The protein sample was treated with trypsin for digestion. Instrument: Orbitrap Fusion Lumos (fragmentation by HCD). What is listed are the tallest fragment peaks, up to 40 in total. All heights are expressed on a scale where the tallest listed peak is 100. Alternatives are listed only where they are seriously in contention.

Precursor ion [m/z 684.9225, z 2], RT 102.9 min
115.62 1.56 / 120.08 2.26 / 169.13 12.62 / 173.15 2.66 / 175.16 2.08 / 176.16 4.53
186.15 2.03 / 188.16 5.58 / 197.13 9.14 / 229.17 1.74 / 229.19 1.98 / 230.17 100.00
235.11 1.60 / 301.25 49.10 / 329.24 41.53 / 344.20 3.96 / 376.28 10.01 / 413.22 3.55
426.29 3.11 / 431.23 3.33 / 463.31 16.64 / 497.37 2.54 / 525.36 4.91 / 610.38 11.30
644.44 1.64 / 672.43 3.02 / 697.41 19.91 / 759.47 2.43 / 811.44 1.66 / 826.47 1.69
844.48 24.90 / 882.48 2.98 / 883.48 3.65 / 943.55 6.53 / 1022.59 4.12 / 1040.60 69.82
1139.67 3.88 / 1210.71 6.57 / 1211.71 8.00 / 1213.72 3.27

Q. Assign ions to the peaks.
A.
376.28 y1 +K(tmt)
463.31 y2 +S
610.38 y3 +F
697.41 y4 +S
844.48 y5 +F
943.55 y6 +V
1040.60 y7 +P
329.24 b1 +(tmt)-V
426.29 b2 +P
525.36 b3 +V
672.43 b4 +F
759.47 b5 +S
826.47 y5-H2O
1022.59 y7-H2O
301.25 a1
497.37 a3
644.44 a4
169.13 internal PV-CO
197.13 internal PV
235.11 internal FS
344.20 internal PVF
431.23 internal PVFS
120.08 Imm-F
230.17 cleaved tag

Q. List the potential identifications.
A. (tmt)-VPVFSFSK(tmt) (99%)

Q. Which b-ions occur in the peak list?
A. b1, b2, b3, b4 and b5.

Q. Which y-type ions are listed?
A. y1, y2, y3, y4, y5, y6 and y7.